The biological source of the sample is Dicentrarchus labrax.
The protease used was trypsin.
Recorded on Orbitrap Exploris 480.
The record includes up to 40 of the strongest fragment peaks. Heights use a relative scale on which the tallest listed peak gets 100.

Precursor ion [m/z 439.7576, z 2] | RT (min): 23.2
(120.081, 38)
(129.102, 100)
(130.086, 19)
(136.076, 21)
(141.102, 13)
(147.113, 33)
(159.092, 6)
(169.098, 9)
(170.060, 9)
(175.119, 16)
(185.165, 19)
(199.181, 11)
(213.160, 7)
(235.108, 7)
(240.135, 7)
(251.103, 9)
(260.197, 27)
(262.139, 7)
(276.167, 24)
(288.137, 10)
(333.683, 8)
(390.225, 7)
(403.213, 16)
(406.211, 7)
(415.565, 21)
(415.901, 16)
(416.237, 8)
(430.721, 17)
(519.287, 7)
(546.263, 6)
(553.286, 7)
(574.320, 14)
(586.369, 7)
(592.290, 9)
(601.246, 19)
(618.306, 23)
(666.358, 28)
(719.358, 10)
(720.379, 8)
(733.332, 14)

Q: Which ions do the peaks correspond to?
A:
m/z 175.119: y1+ +R
m/z 276.167: y2+ +T
m/z 519.287: y4+ +KD
m/z 666.358: y5+ +F
m/z 333.683: y5++
m/z 390.225: y6++ +L
m/z 213.160: b2+ +VL
m/z 185.165: a2+
m/z 120.081: imm F

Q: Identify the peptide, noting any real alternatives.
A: VLFKDTR
Confidence in the match: near certain

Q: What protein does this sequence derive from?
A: Complement C3 (LOC127354389, A0A8C4HN87), residues 1361 to 1367.

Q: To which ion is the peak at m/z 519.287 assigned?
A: The ion at m/z 519.287 is y4+, corresponding to the last 4 residues (KDTR), charge 1+.